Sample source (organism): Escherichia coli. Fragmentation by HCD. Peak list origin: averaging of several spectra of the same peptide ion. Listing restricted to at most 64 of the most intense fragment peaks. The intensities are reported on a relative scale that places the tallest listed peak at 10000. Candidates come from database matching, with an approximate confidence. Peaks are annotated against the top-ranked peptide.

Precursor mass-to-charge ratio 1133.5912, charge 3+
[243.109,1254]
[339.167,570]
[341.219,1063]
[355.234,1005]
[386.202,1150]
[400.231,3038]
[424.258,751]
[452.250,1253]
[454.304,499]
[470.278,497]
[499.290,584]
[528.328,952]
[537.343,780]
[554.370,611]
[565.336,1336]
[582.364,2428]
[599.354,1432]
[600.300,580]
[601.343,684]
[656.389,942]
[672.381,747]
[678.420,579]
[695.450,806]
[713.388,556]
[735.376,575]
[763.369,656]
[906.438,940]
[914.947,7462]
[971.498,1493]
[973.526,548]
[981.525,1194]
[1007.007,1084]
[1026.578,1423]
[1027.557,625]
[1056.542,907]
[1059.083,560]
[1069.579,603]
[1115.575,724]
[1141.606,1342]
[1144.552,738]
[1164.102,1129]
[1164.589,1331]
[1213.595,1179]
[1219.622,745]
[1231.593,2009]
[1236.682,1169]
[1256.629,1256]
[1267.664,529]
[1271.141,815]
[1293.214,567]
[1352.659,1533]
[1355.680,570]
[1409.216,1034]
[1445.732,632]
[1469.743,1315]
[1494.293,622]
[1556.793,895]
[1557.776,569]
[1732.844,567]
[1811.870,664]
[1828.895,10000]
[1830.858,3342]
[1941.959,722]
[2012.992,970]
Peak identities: 400.231 -> y_3 +PQR; 528.328 -> y_4 +K; 656.389 -> y_5 +Q; 1026.578 -> y_8 +EQI; 1141.606 -> y_9 +D; 1256.629 -> y_10 +D; 1355.680 -> y_11 +V; 1469.743 -> y_12 +N; 735.376 -> y_12++; 1828.895 -> y_15 +PFD; 914.947 -> y_15++; 1941.959 -> y_16 +I; 971.498 -> y_16++; 2012.992 -> y_17 +A; 1007.007 -> y_17++; 1056.542 -> y_18++ +V; 1164.102 -> y_20++ +SQ; 1271.141 -> y_22++ +DV; 1352.659 -> y_23++ +Y; 1409.216 -> y_24++ +L; 355.234 -> b_3 +LIQ; 582.364 -> b_5 +NL; 695.450 -> b_6 +L; 973.526 -> b_8 +YD; 1811.870 -> y_15-NH3; 906.438 -> y_15-NH3++; 452.250 -> b_4-NH3; 565.336 -> b_5-NH3; 678.420 -> b_6-NH3; 554.370 -> a_5; 243.109 -> internal QN; 341.219 -> internal NLL; 386.202 -> internal SQVA; 1164.589 -> y_20++ M+1
Proposed peptide: LIQNLLYDVSQVAIPFDNVDDEQIQKPQR, 99%
Modifications: none
Elemental formula: C151H240N40O49
Calculated monoisotopic mass: 3397.7518 Da
Share of listed intensity explained: 68%
Backbone bonds with an ion: 18 of 28
From protein: Magnesium-transporting ATPase, P-type 1 (mgtA, P0ABB8)
Residues: 731-759
Organism: Escherichia coli